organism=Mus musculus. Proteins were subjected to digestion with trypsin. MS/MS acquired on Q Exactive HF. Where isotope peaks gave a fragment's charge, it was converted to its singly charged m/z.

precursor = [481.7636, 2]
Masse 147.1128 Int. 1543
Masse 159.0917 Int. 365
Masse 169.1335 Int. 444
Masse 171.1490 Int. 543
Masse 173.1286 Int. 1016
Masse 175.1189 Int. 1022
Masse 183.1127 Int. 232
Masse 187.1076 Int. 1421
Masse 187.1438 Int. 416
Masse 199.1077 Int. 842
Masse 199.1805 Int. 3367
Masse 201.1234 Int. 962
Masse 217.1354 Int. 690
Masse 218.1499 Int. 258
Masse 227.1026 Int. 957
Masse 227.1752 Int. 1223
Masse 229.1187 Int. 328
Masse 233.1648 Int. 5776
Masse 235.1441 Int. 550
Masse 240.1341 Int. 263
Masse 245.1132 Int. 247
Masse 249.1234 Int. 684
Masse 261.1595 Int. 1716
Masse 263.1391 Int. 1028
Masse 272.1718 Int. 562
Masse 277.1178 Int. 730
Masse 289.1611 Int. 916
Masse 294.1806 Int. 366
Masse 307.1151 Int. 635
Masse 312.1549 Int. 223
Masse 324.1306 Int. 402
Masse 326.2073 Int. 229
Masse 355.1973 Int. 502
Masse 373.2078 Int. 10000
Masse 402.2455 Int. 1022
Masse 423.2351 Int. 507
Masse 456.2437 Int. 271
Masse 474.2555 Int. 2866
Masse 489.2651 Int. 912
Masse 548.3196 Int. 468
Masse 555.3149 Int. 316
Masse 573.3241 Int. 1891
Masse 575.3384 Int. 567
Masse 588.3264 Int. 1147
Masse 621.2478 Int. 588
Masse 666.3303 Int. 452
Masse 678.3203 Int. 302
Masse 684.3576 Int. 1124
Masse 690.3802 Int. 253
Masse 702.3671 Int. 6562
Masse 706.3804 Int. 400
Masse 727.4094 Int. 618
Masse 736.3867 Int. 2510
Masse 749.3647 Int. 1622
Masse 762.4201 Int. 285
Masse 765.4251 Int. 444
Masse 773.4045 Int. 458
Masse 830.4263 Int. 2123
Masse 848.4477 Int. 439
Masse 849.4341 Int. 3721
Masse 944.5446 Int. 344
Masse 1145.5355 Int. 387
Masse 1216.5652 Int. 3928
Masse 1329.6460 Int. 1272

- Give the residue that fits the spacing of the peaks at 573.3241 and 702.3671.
  The residue mass of glutamate (E) is 129.0426, which matches the gap of 129.0430.

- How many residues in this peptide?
  Residues: 8.

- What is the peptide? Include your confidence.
  LFEVTPEK
How sure: 99%
Alternative assignments: none in contention

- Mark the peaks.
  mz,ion
373.2078,y3+
702.3671,y6+
233.1648,a2+
849.4341,y7+
474.2555,y4+
573.3241,y5+
261.1595,b2+
147.1128,y1+
684.3576,y6-H2O+
173.1286,internal VT-CO
201.1234,internal VT
227.1026,internal PE
489.2651,b4+
199.1077,internal TP
277.1178,internal FE
249.1234,internal FE-CO
355.1973,y3-H2O+
229.1187,y4-NH3++
555.3149,y5-H2O+
456.2437,y4-H2O+
183.1127,internal VT-H2O